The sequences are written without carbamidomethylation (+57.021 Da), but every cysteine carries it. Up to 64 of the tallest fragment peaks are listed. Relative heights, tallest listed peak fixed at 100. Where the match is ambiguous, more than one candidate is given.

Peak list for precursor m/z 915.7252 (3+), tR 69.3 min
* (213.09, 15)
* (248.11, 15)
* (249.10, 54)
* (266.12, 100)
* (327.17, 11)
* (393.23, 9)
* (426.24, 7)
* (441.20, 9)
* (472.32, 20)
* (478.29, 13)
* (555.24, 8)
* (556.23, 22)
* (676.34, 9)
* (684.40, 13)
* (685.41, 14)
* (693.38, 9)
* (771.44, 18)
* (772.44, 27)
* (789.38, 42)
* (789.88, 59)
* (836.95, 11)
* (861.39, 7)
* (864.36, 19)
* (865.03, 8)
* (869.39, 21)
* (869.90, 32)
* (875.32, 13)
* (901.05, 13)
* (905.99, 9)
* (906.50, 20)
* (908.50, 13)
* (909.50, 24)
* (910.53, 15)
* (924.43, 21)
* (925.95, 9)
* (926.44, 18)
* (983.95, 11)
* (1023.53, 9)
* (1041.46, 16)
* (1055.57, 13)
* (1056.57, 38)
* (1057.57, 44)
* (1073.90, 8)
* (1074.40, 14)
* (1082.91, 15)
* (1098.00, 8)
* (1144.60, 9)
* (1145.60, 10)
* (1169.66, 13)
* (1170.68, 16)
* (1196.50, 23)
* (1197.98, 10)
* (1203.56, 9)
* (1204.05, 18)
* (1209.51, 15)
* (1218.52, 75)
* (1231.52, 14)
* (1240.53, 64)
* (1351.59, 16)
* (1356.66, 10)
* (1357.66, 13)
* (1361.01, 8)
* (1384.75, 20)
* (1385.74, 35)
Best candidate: not identified

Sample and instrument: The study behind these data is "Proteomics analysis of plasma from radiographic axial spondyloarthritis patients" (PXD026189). organism=Homo sapiens. Sample conditions: material: depleted plasma; treatment: adalimumab; clinical group: axial spondyloarthritis, responder. Peptides were generated by digestion with trypsin. Instrument: Q Exactive HF.